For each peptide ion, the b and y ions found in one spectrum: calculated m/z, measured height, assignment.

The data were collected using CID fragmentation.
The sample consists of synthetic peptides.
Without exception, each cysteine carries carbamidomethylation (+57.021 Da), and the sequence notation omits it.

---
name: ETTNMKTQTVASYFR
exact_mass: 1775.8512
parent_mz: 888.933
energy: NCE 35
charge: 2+
masses: [322.187, 332.145, 422.222, 446.188, 485.251, 486.251, 536.775, 567.777, 572.283, 577.229, 643.320, 666.342, 705.324, 723.364, 728.343, 742.388, 773.888, 806.371, 843.436, 934.430, 971.495, 1035.478, 1072.542, 1134.546, 1200.637, 1205.583, 1292.615, 1331.678, 1445.721, 1455.678, 1546.768, 1602.747]
heights: [7.07, 1.24, 1.32, 3.46, 11.26, 4.64, 1.39, 3.52, 25.39, 16.82, 49.34, 6.32, 6.62, 11.18, 0.98, 25.49, 32.37, 10.72, 41.46, 9.97, 34.08, 5.29, 100.00, 6.04, 43.68, 5.34, 5.62, 12.72, 2.72, 2.61, 1.18, 2.76]
label: ["y2", "b3", "y7++", "b4", "y3", "y8++", "y9++", "b10++", "y4", "b5", "y5", "y11++", "b6", "y12++", "b13++", "y6", "y13++", "b7", "y7", "b8", "y8", "b9", "y9", "b10", "y10", "b11", "b12", "y11", "y12", "b13", "y13", "b14"]

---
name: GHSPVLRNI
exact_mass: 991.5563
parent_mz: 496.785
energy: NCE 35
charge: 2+
masses: [195.088, 246.145, 258.169, 282.120, 356.229, 374.217, 379.172, 399.745, 402.246, 431.238, 468.275, 478.241, 515.330, 591.325, 614.398, 711.451, 747.426, 798.483, 861.469]
heights: [32.25, 5.38, 0.76, 26.81, 2.17, 3.57, 0.80, 3.15, 5.07, 15.04, 3.96, 10.93, 3.04, 1.34, 0.79, 100.00, 2.25, 45.51, 0.64]
label: ["b2", "y2", "y4++", "b3", "y6++", "b7++", "b4", "y7++", "y3", "b8++", "y8++", "b5", "y4", "b6", "y5", "y6", "b7", "y7", "b8"]

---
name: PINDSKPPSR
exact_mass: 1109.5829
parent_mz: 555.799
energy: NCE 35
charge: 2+
masses: [175.119, 211.144, 262.151, 325.187, 328.174, 336.195, 359.204, 376.701, 393.709, 425.227, 440.214, 450.730, 456.257, 468.743, 507.272, 527.246, 584.352, 655.341, 671.383, 752.394, 786.410, 900.453, 936.479, 1013.537]
heights: [1.53, 7.17, 0.35, 7.92, 0.23, 3.34, 4.27, 0.19, 2.16, 0.57, 26.61, 59.52, 100.00, 1.19, 16.22, 14.07, 13.27, 38.77, 32.42, 4.60, 11.75, 28.39, 3.11, 0.86]
label: ["y1", "b2", "y2", "b3", "b6++", "y6++", "y3", "b7++", "y7++", "b8++", "b4", "y8++", "y4", "b9++", "y9++", "b5", "y5", "b6", "y6", "b7", "y7", "y8", "b9", "y9"]

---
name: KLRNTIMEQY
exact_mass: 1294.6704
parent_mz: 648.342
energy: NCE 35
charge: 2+
masses: [182.081, 242.186, 307.193, 310.140, 363.735, 398.287, 429.255, 439.182, 493.776, 512.330, 527.753, 557.805, 570.223, 584.295, 613.378, 683.307, 726.462, 784.355, 857.503, 898.398, 986.545, 1054.499, 1114.604, 1167.583]
heights: [0.56, 0.70, 0.06, 9.00, 1.03, 3.66, 5.65, 2.71, 17.22, 2.57, 1.70, 100.00, 9.21, 0.67, 5.11, 3.27, 34.52, 0.47, 37.50, 0.90, 41.53, 4.33, 2.08, 6.43]
label: ["y1", "b2", "b5++", "y2", "b6++", "b3", "b7++", "y3", "b8++", "b4", "y8++", "b9++", "y4", "y9++", "b5", "y5", "b6", "y6", "b7", "y7", "b8", "y8", "b9", "y9"]

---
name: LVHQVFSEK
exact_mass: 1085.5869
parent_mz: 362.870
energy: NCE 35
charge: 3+
masses: [147.113, 175.613, 182.097, 213.160, 239.642, 255.632, 276.155, 289.176, 305.166, 350.219, 363.187, 369.195, 406.227, 437.725, 470.748, 478.277, 487.259, 510.256, 577.346, 609.324, 724.414, 737.383, 811.446]
heights: [10.66, 0.09, 0.86, 5.67, 3.76, 7.23, 2.77, 7.45, 1.77, 8.61, 0.55, 0.76, 1.57, 47.24, 0.76, 11.74, 100.00, 36.18, 7.64, 3.61, 1.42, 3.00, 0.08]
label: ["y1", "b3++", "y3++", "b2", "b4++", "y4++", "y2", "b5++", "y5++", "b3", "y3", "y6++", "b7++", "y7++", "b8++", "b4", "y8++", "y4", "b5", "y5", "b6", "y6", "b7"]

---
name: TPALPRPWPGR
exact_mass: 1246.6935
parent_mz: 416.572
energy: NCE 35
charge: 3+
masses: [165.100, 175.119, 199.108, 232.140, 258.140, 270.145, 306.666, 318.695, 329.193, 383.229, 433.243, 460.261, 489.785, 515.273, 525.304, 537.298, 573.830, 612.325, 636.383, 733.436, 919.515]
heights: [0.07, 0.68, 5.98, 0.02, 0.11, 3.45, 0.38, 1.02, 0.95, 100.00, 29.44, 0.34, 12.77, 0.21, 81.35, 0.50, 20.54, 1.23, 0.21, 0.02, 0.01]
label: ["y3++", "y1", "b2", "y2", "y4++", "b3", "y5++", "b6++", "y3", "b4", "y7++", "b8++", "y8++", "y4", "y9++", "b10++", "y10++", "y5", "b6", "b7", "b8"]

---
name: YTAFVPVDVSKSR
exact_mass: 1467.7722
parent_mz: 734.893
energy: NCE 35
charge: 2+
masses: [262.151, 265.118, 336.155, 346.190, 390.246, 444.251, 477.278, 483.224, 493.785, 567.319, 576.346, 582.292, 602.838, 604.322, 653.362, 679.345, 691.373, 778.413, 790.442, 887.495, 893.440, 986.563, 992.509, 1079.541, 1133.631, 1204.668, 1207.636, 1294.668, 1305.716]
heights: [0.49, 1.15, 2.05, 1.47, 2.31, 3.86, 2.70, 6.66, 2.20, 2.62, 6.74, 9.22, 7.12, 1.78, 2.93, 1.53, 9.34, 0.39, 1.29, 100.00, 1.55, 14.22, 0.46, 0.21, 3.65, 1.95, 0.33, 0.45, 0.07]
label: ["y2", "b2", "b3", "y6++", "y3", "y8++", "y4", "b4", "y9++", "y10++", "y5", "b5", "y11++", "b11++", "y12++", "b6", "y6", "b7", "y7", "y8", "b8", "y9", "b9", "b10", "y10", "y11", "b11", "b12", "y12"]

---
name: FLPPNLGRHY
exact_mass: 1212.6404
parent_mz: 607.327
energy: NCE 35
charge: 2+
masses: [182.081, 261.160, 319.140, 323.177, 358.213, 380.198, 428.725, 448.261, 455.265, 475.241, 477.251, 516.791, 532.263, 533.793, 569.308, 645.347, 682.392, 739.414, 759.390, 856.442, 895.515, 953.495, 1032.574, 1066.579]
heights: [1.66, 1.12, 0.70, 0.09, 0.31, 0.46, 1.64, 0.17, 0.24, 0.98, 100.00, 8.04, 0.96, 0.97, 0.10, 0.34, 0.42, 0.16, 2.28, 2.32, 0.49, 5.51, 2.51, 0.03]
label: ["y1", "b2", "y2", "y5++", "b3", "y6++", "y7++", "b8++", "b4", "y3", "y8++", "b9++", "y4", "y9++", "b5", "y5", "b6", "b7", "y6", "y7", "b8", "y8", "b9", "y9"]

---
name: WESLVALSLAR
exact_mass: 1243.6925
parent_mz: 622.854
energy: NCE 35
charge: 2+
masses: [175.119, 246.156, 280.182, 315.700, 316.129, 359.240, 365.235, 403.161, 446.272, 465.293, 516.245, 559.356, 615.314, 630.393, 686.351, 729.462, 799.435, 842.546, 886.467, 929.578, 999.551, 1058.620, 1070.588]
heights: [0.94, 9.59, 0.90, 2.32, 33.62, 32.30, 0.28, 12.18, 51.22, 1.07, 9.26, 37.16, 13.60, 66.46, 11.61, 49.98, 23.88, 16.77, 21.28, 100.00, 10.92, 4.04, 5.25]
label: ["y1", "y2", "y5++", "y6++", "b2", "y3", "y7++", "b3", "y4", "y9++", "b4", "y5", "b5", "y6", "b6", "y7", "b7", "y8", "b8", "y9", "b9", "y10", "b10"]

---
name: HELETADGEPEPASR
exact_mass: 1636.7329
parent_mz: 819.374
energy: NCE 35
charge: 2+
masses: [262.151, 267.109, 333.188, 380.193, 393.193, 398.677, 421.704, 427.188, 430.241, 479.217, 491.709, 509.235, 540.236, 559.283, 565.260, 604.757, 610.283, 629.781, 653.283, 656.336, 681.320, 686.323, 732.318, 750.844, 785.379, 796.347, 842.400, 853.369, 957.427, 982.411, 1028.464, 1079.464, 1129.512, 1208.507, 1258.555, 1305.559, 1371.639, 1376.596, 1463.629, 1500.681]
heights: [1.71, 19.37, 0.65, 6.77, 0.17, 0.25, 0.94, 0.10, 41.02, 0.64, 2.87, 18.44, 0.31, 1.15, 0.98, 0.53, 8.92, 0.18, 2.85, 100.00, 20.31, 2.18, 0.76, 2.08, 7.89, 71.04, 94.48, 6.42, 43.82, 78.22, 31.13, 1.04, 42.43, 32.35, 32.67, 0.87, 68.12, 3.59, 3.16, 11.39]
label: ["y2", "b2", "y3", "b3", "y7++", "b7++", "y8++", "b8++", "y4", "y9++", "b9++", "b4", "b10++", "y5", "y11++", "b11++", "b5", "y12++", "b12++", "y6", "b6", "y13++", "b14++", "y14++", "y7", "b7", "y8", "b8", "y9", "b9", "y10", "b10", "y11", "b11", "y12", "b12", "y13", "b13", "b14", "y14"]

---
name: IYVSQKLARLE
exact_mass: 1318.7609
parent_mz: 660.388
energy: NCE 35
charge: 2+
masses: [365.235, 416.750, 429.264, 463.255, 472.780, 591.314, 601.367, 719.409, 729.462, 832.493, 857.520, 903.530, 944.552, 1043.621, 1059.631, 1172.715, 1206.684]
heights: [2.58, 4.50, 2.94, 7.97, 18.82, 7.53, 80.57, 6.94, 77.25, 19.30, 33.40, 12.52, 71.34, 100.00, 5.22, 4.82, 2.15]
label: ["y6++", "b7++", "y7++", "b4", "y8++", "b5", "y5", "b6", "y6", "b7", "y7", "b8", "y8", "y9", "b9", "b10", "y10"]

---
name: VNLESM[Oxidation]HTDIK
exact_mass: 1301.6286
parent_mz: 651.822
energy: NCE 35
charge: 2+
masses: [214.119, 260.197, 307.169, 327.203, 375.224, 380.687, 414.189, 424.203, 456.245, 476.271, 488.724, 522.227, 543.277, 545.266, 578.769, 602.287, 613.330, 690.313, 760.366, 827.372, 847.398, 928.419, 976.440, 1043.446, 1089.525, 1156.530, 1203.567]
heights: [15.98, 55.47, 0.34, 10.38, 7.70, 0.05, 0.33, 2.69, 6.43, 16.74, 2.09, 2.46, 3.87, 56.10, 1.49, 42.99, 14.45, 2.42, 8.89, 11.41, 52.10, 9.30, 39.77, 100.00, 24.84, 22.96, 0.99]
label: ["b2", "y2", "y5++", "b3", "y3", "y6++", "b7++", "y7++", "b4", "y4", "y8++", "b9++", "b5", "y9++", "b10++", "y10++", "y5", "b6", "y6", "b7", "y7", "b8", "y8", "b9", "y9", "b10", "y10"]

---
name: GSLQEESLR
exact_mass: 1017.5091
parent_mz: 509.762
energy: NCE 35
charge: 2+
masses: [145.061, 175.119, 252.642, 258.145, 288.203, 375.235, 381.193, 386.203, 437.735, 481.251, 504.278, 515.246, 633.320, 644.289, 731.321, 761.379, 844.405, 874.463]
heights: [0.11, 9.59, 0.10, 9.35, 13.84, 35.84, 24.37, 20.40, 94.38, 5.79, 37.92, 1.40, 100.00, 16.46, 7.72, 67.38, 11.43, 4.80]
label: ["b2", "y1", "y4++", "b3", "y2", "y3", "y6++", "b4", "y7++", "y8++", "y4", "b5", "y5", "b6", "b7", "y6", "b8", "y7"]